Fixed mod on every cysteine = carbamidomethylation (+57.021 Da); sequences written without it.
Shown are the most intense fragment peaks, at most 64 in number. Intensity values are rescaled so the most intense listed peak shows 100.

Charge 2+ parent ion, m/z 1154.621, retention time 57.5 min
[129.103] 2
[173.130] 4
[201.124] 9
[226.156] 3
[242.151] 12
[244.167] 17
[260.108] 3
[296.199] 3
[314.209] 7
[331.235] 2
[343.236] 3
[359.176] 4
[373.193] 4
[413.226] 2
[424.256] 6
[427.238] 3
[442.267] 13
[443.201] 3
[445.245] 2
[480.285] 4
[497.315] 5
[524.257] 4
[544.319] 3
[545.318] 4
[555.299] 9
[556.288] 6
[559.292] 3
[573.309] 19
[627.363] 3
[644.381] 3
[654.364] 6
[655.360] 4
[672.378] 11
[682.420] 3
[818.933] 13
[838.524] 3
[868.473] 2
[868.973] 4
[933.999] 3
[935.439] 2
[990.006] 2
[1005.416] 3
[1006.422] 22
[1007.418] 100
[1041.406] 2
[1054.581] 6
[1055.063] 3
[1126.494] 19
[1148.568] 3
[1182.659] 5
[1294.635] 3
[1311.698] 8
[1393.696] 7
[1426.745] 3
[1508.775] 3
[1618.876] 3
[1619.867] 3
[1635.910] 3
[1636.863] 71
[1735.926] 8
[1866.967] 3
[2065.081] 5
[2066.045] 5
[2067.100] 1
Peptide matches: {"SLLQMVPLDEGASERPLQ[Deamidated]VPK": "very high, 99%"}
Formula: C101H170N26O33S
Monoisotopic mass: 2307.2144 Da
Matched intensity: 57%
Protein's organism: Homo sapiens
Precursor neutral mass: 2307.227 Da
Peak identities:
[129.103] 2 y1-H2O
[173.130] 4 a2
[201.124] 9 b2
[226.156] 3 y2-H2O
[242.151] 12 LQ internal
[244.167] 17 y2
[260.108] 3 QM internal
[296.199] 3 b3-H2O
[314.209] 7 b3
[331.235] 2 ?
[343.236] 3 y3
[359.176] 4 QMV internal
[373.193] 4 LQM internal
[413.226] 2 ?
[424.256] 6 b4-H2O
[427.238] 3 ?
[442.267] 13 b4
[443.201] 3 ?
[445.245] 2 ?
[480.285] 4 ?
[497.315] 5 ?
[524.257] 4 ?
[544.319] 3 ?
[545.318] 4 a5
[555.299] 9 b5-H2O
[556.288] 6 b5-NH3
[559.292] 3 ?
[573.309] 19 b5
[627.363] 3 ?
[644.381] 3 a6
[654.364] 6 b6-H2O
[655.360] 4 b6-NH3
[672.378] 11 b6
[682.420] 3 y6
[818.933] 13 y15++
[838.524] 3 y7
[868.473] 2 y16++
[868.973] 4 ?
[933.999] 3 y17++
[935.439] 2 ?
[990.006] 2 ?
[1005.416] 3 ?
[1006.422] 22 ?
[1007.418] 100 ?
[1041.406] 2 ?
[1054.581] 6 y9
[1055.063] 3 ?
[1126.494] 19 ?
[1148.568] 3 ?
[1182.659] 5 y11
[1294.635] 3 ?
[1311.698] 8 y12
[1393.696] 7 ?
[1426.745] 3 y13
[1508.775] 3 ?
[1618.876] 3 y15-H2O
[1619.867] 3 y15-NH3
[1635.910] 3 ?
[1636.863] 71 y15
[1735.926] 8 y16
[1866.967] 3 y17
[2065.081] 5 b19
[2066.045] 5 ?
[2067.100] 1 ?

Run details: The analysed material came from Homo sapiens. Protein cleavage by trypsin. Spectra were acquired by HCD fragmentation.